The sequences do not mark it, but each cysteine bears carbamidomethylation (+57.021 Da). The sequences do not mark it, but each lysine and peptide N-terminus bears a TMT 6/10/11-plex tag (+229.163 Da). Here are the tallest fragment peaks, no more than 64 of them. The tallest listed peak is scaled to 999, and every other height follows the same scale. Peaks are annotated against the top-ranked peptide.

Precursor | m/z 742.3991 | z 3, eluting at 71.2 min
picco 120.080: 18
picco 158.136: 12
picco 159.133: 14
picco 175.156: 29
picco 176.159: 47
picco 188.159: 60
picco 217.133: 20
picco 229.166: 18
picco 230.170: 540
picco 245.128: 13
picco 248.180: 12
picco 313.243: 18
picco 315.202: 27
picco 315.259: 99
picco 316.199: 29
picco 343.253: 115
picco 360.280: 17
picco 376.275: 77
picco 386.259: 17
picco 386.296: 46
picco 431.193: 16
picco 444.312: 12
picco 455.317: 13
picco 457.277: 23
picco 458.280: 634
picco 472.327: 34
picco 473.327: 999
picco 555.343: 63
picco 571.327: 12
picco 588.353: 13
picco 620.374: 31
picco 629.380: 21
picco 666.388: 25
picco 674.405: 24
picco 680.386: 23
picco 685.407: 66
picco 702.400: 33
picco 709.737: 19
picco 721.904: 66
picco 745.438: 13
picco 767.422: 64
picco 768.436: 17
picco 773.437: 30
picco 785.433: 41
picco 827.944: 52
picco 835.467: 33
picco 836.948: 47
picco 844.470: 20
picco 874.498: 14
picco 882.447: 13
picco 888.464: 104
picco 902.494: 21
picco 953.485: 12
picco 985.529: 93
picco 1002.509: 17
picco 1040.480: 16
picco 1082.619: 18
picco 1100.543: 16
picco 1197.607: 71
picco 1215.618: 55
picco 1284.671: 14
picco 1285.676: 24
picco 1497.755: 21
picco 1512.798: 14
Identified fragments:
- 376.28: y1
- 473.33: y2
- 588.35: y3
- 685.41: y4
- 343.25: b1
- 458.28: b2
- 702.40: b4
- 773.44: b5
- 888.46: b6
- 1002.51: b8
- 680.39: b9^2
- 455.32: y2-H2O
- 571.33: y3-NH3
- 768.44: y5-H3PO4
- 620.37: y8-H3PO4^2
- 835.47: y12-H3PO4^2
- 721.90: b10-H3PO4^2
- 827.94: b12-H3PO4^2
- 315.26: a1
- 674.41: a4
- 745.44: a5
- 709.74: precursor-H3PO4^3
- 217.13: int PF-CO
- 245.13: int PF
- 431.19: int DPFA
- 120.08: immonium F
- 230.17: tag ion
Match: LDPFADGGKT[Phospho]PDPK (99%)
PTMs: phosphorylation on T10 | Elemental formula: C89[13C]12H161N19[15N]3O31P | Monoisotopic mass: 2224.1749 Da | Error: +0.2 ppm | Intensity explained: 74% | Bonds covered: 11 of 13 | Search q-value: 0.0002 | Neutral mass: 2224.175 Da | Residues whose order the peaks leave open: P3-F4

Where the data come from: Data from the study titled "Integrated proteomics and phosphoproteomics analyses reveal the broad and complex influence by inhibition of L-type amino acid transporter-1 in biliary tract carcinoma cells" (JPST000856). This one is from Homo sapiens. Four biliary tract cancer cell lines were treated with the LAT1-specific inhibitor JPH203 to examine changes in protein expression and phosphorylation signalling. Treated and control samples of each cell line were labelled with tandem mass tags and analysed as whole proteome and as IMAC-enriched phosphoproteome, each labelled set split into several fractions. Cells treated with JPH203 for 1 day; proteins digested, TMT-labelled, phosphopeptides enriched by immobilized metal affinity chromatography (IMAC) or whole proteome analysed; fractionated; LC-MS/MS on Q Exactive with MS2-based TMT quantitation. Sample details: strain: KKU-213; material: biliary tract cancer cells; extract: IMAC phosphopeptide enrichment. The enzyme used for digestion was trypsin. Acquisition was done on Q Exactive.